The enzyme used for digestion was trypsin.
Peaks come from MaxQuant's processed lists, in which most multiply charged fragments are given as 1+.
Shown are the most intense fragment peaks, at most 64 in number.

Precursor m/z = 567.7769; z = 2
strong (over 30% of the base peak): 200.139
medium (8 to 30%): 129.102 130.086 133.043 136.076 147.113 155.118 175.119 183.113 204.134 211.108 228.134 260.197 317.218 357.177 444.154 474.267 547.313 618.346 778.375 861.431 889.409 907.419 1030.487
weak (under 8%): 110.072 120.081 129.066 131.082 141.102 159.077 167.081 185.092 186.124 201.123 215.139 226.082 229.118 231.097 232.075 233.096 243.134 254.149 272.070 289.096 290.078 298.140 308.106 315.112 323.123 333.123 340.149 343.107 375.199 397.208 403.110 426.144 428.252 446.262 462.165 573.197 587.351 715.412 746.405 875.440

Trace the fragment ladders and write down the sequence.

Precursor m/z 567.7769 at 2+ works out to 1133.539 Da neutral mass.

y series, C-terminal residue first, counted from water plus a proton (19.018):
y1 147.113: +128.095 = K
y2 204.134: +57.021 = G
y3 317.218: +113.084 = L/I
y4 446.262: +129.044 = E
y5 547.313: +101.051 = T
y6 618.346: +71.033 = A
y7 778.375: +160.029 = C(+57.02)
y8 907.419: +129.044 = E
Subtract the last y ion from the whole peptide (MH+): 227.13 = maybe A + R, or L/I + N, or Q + V; order not shown

The b series goes from the N-terminus, and its starting value is a proton (1.007):
b2 228.134: +227.127 = maybe A + R, or L/I + N, or Q + V; order not shown
b3 357.177: +129.043 = E

Together the steps give [227.127]EC(+57.02)ATELGK, with each open stretch written as its mass. L = Leu or Ile.

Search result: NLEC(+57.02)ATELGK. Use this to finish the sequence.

Gap 227.127 -> NL (227.127)
Whole peptide: calculated 1133.539 Da, measured 1133.539.

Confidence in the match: 0.99
Assignments: y1 147.113 | y2 204.134 | y3 317.218 | y4 446.262 | y5 547.313 | y6 618.346 | y7 778.375 | y8 907.419 | b2 228.134 | b3 357.177 | y1-H2O 129.102 | y1-NH3 130.086 | y2-H2O 186.124 | y4-H2O 428.252 | y8-H2O 889.409 | b2-NH3 211.108 | b3-NH3 340.149 | a2 200.139 | internal LE-CO 215.139 | internal TE 231.097 | internal C(+57.02)A 232.075 | internal LE 243.134 | internal EC(+57.02)-H2O 272.070 | internal EC(+57.02) 290.078 | internal C(+57.02)AT-H2O 315.112 | internal C(+57.02)AT 333.123 | internal EC(+57.02)AT 462.165 | C(cam) immonium 133.043